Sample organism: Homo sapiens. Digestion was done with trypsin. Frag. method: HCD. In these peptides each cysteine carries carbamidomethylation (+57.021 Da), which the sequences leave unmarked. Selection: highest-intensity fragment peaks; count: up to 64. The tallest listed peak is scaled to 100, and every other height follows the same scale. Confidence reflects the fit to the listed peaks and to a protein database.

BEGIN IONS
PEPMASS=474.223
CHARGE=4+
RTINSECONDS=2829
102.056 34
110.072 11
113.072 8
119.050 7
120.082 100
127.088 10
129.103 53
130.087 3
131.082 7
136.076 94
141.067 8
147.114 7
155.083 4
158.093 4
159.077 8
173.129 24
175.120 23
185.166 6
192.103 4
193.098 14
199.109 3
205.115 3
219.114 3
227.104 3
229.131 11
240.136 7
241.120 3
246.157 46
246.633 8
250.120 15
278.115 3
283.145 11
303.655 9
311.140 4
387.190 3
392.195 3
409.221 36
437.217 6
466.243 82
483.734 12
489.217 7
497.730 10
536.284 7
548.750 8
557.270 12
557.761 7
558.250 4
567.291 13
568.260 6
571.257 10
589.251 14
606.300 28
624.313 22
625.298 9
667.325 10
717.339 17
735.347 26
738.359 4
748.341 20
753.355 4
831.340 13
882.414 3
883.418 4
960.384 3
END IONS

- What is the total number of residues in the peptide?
  The peptide has 16 residues.

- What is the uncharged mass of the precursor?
  1892.863 Da, calculated as (m/z − 1.00728) × 4.

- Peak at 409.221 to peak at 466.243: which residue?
  The match is glycine (G): gap 57.022, residue mass 57.021.

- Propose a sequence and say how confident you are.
  KEESDKNYFEGTGYAR
Estimated confidence: confident

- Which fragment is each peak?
  120.08: Imm-F, 136.08: Imm-Y, 466.24: y4, 246.16: y2, 409.22: y3, 102.06: Imm-E, 606.30: y6-H2O, 735.35: y7-H2O, 175.12: y1, 624.31: y6, 717.34: b6, 250.12: int(NY-CO), 589.25: b5, 567.29: y5, 283.15: int(YF-CO), 229.13: y2-NH3, 497.73: b8(2+), 303.66: y6-H2O(2+), 141.07: int(GT-H2O), 159.08: int(GT), 489.22: b8-NH3(2+), 131.08: int(GT-CO), 240.14: b2-H2O, 158.09: y1-NH3, 753.36: y7, 883.42: y8-H2O iso1, 311.14: int(YF), 205.12: y3(2+), 882.41: y8-H2O, 241.12: b2-NH3, 278.12: int(NY), 387.19: b3, 392.20: y3-NH3

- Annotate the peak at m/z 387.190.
  Identity of m/z 387.190: b3 - the first 3 residues (KEE), charge 1+.

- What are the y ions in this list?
  y1, y2, y3, y4, y5, y6 and y7.

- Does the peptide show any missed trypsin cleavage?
  The chain stayed uncut after K1 and K6, which makes 2.

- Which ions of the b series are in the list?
  b3, b5, b6 and b8.